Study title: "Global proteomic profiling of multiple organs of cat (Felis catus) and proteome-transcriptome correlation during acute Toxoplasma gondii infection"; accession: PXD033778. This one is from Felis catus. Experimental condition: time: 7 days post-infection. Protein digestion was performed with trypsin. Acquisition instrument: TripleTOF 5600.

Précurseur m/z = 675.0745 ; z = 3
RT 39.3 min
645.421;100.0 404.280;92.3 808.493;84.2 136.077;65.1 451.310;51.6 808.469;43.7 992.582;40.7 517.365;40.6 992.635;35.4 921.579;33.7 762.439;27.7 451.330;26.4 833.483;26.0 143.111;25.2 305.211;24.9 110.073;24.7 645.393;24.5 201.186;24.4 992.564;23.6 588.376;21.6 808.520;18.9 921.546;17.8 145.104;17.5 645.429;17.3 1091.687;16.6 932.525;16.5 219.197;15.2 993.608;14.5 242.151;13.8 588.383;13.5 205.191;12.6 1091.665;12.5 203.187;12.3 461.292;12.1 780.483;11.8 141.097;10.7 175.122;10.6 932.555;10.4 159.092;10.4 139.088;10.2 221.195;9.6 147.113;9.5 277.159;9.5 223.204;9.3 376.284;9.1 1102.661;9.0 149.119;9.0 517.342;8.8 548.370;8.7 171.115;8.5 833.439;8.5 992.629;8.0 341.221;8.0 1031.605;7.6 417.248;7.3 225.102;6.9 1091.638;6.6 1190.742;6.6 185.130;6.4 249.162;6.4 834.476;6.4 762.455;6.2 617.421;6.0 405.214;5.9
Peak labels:
  451.310 y1 +K(+304.21)
  588.376 y2 +H
  762.439 y4 +SS
  833.483 y5 +A
  417.248 y5(2+)
  932.555 y6 +V
  1031.605 y7 +V
  1102.661 y8 +A
  404.280 b1 +(+304.21)-V
  517.365 b2 +I
  645.421 b3 +Q
  808.493 b4 +Y
  921.579 b5 +L
  1091.687 b7 +AV
  1190.742 b8 +V
  376.284 a1
  617.421 a3
  185.130 LA internal
  242.151 IQ internal
  341.221 AVVA internal
  405.214 IQY internal
  110.073 H immonium
  136.077 Y immonium
  305.211 whole tag
Best candidate: (+304.21)-VIQYLAVVASSHK(+304.21) (almost certain)
Modifications: an iTRAQ 8-plex tag on the N-terminus and an iTRAQ 8-plex tag on K13; Chemical formula: C79[13C]14H155N23[15N]2O24; Calculated mass: 2022.2087 Da; Precursor mass error: -3.5 ppm; Bonds covered: 11 of 12; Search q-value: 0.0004; Precursor neutral mass: 2022.202 Da